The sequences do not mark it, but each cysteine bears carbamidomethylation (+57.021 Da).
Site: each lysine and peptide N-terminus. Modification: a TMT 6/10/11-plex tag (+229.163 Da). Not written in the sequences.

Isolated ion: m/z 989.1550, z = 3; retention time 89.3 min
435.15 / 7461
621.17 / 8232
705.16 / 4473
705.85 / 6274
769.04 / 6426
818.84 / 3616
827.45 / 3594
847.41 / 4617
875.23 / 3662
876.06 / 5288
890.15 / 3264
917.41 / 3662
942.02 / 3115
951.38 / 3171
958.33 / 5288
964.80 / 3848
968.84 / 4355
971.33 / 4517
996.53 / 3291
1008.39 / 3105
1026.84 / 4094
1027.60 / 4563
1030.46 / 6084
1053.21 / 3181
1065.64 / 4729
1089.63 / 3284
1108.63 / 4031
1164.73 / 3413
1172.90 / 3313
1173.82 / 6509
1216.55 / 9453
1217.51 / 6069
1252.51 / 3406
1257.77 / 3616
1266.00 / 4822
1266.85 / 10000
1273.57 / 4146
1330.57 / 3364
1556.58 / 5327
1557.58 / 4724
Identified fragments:
435.15  y3
621.17  y4
875.23  y15(2+)
968.84  y16(2+)
1089.63  y18(2+)
917.41  b7
1030.46  b8
1216.55  b9
1273.57  b10
1330.57  b11
827.45  b14(2+)
1026.84  b18(2+)
1108.63  b19(2+)
1172.90  b20(2+)
1266.00  b21(2+)
1217.51  b9 isotope
Best hit: TGESALELWGGPEPGTQLYEWPYR [0.90]
Modified residues: only the fixed ones
Precursor error: -2.2 ppm
Matched intensity: 42%
Bond coverage: 11 of 23
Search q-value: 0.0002
Protein match: Docking protein 2 (DOK2, A0A8D0JZB7)
Residues: 173-196
Protein's organism: Sus scrofa
Neutral mass: 2964.443 Da

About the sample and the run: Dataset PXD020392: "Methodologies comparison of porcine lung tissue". Species: Sus scrofa domesticus. The study compares lung proteomes of control pigs and pigs that breathed hydrogen sulfide, using this as a test case for MS2, SPS-MS3 and real-time-search MS3 acquisition of TMT-labelled peptides. All conditions are pooled in one TMT 11-plex, so each run holds a mix of control and H2S samples and differs only in acquisition method. Enzyme: trypsin. Measured on Orbitrap Fusion Lumos (CID). Expect fragment mass errors of up to 0.5 m/z.